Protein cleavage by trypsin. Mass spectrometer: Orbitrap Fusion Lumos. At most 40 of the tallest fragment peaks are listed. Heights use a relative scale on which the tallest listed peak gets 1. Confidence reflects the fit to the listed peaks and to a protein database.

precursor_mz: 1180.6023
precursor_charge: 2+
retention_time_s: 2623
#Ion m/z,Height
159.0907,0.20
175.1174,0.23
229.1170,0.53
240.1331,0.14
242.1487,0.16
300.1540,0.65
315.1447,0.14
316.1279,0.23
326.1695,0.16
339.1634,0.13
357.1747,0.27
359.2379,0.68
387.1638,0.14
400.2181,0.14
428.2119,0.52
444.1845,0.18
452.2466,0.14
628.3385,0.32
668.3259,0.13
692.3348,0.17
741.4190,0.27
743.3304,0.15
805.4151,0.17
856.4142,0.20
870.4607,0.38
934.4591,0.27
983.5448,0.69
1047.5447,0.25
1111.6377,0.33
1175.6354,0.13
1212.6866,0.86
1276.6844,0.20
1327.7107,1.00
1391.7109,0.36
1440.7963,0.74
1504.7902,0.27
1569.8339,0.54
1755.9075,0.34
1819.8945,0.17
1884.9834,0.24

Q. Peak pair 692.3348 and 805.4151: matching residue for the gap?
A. The step is 113.0803; leucine or isoleucine (L/I) has residue mass 113.0841 and matches it.

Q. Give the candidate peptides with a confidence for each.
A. IDALGAWEIDTKLEIAM[+15.9949]DALR (very strong, 99%)

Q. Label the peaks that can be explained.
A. 1327.7107 [y12-CH4SO]; 1212.6866 [y11-CH4SO]; 1440.7963 [y13-CH4SO]; 983.5448 [y9-CH4SO]; 359.2379 [y3]; 300.1540 [b3]; 1569.8339 [y14-CH4SO]; 229.1170 [b2]; 870.4607 [b16(2+)]; 1391.7109 [y12]; 1755.9075 [y15-CH4SO]; 1111.6377 [y10-CH4SO]; 628.3385 [y6-CH4SO]; 741.4190 [y7-CH4SO]; 1504.7902 [y13]; 357.1747 [int(DALG)]; 934.4591 [y8]; 1047.5447 [y9]; 175.1174 [y1]; 159.0907 [imm W]; 1276.6844 [y11]; 856.4142 [b8]; 444.1845 [int(GAWE)]; 805.4151 [y7]; 692.3348 [y6]; 242.1487 [int(ALG)]; 315.1447 [int(GAW)]; 452.2466 [b5-H2O]; 387.1638 [int(AWE)]; 1175.6354 [y10]